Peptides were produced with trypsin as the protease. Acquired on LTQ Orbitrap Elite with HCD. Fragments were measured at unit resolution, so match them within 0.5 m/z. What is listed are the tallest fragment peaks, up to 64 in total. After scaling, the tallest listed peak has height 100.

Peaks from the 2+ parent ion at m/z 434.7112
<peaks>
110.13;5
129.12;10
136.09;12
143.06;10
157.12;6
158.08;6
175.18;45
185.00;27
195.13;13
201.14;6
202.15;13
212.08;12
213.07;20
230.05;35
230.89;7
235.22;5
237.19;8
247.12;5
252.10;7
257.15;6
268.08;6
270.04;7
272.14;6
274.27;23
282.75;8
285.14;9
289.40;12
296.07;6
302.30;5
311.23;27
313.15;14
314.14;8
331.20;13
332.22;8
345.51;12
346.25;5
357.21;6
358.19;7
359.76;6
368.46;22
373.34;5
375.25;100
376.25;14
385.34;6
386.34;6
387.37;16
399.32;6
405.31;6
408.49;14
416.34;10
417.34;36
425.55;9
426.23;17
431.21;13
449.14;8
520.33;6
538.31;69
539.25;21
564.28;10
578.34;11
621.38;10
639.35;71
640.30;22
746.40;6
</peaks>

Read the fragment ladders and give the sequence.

Given a precursor m/z of 434.7112 and a charge of 2+, the neutral mass equals 867.408 Da.

Here is the y series, read from the C-terminus and starting from water plus a proton (19.018):
y1 175.18: +156.16 = R
y2 274.27: +99.09 = V
y3 375.25: +100.98 = T
y4 538.31: +163.06 = Y
y5 639.35: +101.04 = T
Last y ion to MH+: 229.07 = possibly D + N, or K/Q + T

b-ion ladder, read starting at the N-terminus, from a single proton (1.007):
b2 230.05: +229.04 = possibly D + N, or K/Q + T
b3 331.20: +101.15 = T

That gives [229.04 Da]TYTVR; these steps do not settle the rest.

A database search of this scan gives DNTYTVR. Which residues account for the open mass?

Gap 229.04 -> DN (229.070)
Total: 867.409 Da calculated, 867.408 Da from the precursor.

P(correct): 0.99
Fragment assignments:
- imm. Y, 136.09
- y1-H2O, 157.12
- y1, 175.18
- a2, 202.15
- b2-H2O, 212.08
- b2-NH3, 213.07
- b2, 230.05
- y2-NH3, 257.15
- y2, 274.27
- b3-H2O, 313.15
- b3, 331.20
- y3-H2O, 357.21
- y3-NH3, 358.19
- y3, 375.25
- y3 isotope, 376.25
- y4-H2O, 520.33
- y4, 538.31
- y4 isotope, 539.25
- y5-H2O, 621.38
- y5, 639.35
- y5 isotope, 640.30